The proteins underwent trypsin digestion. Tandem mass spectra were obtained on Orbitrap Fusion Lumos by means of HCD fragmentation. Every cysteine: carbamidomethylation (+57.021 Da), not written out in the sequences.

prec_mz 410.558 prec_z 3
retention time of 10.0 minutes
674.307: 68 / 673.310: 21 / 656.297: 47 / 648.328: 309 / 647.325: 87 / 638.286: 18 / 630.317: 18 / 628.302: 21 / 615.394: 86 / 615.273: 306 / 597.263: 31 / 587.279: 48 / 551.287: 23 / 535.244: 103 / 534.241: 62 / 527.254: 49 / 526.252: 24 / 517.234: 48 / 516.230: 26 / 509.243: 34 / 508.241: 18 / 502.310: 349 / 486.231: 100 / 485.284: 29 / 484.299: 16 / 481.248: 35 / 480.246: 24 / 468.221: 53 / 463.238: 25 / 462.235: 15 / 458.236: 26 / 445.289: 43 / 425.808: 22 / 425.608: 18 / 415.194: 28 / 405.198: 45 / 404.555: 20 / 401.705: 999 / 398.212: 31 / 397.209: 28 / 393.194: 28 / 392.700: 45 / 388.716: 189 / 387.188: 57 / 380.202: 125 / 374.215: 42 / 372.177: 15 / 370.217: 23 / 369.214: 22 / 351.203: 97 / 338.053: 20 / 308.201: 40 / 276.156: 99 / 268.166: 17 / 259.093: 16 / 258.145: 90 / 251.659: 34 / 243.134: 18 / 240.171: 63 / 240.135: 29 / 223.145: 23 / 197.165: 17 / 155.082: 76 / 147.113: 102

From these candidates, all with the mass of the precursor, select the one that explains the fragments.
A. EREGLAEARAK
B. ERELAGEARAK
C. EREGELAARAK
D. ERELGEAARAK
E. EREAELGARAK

Chosen: E (EREAELGARAK).

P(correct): 0.99
Ions assigned:
147.11 → y1
223.15 → y4^2
251.66 → y5^2
308.20 → y6^2
393.19 → b7^2
404.56 → p-H2O^3
415.19 → b3
445.29 → y4
458.24 → a4
468.22 → b4-H2O
485.28 → y5-NH3
486.23 → b4
502.31 → y5
587.28 → a5
597.26 → b5-H2O
615.27 → b5
615.39 → y6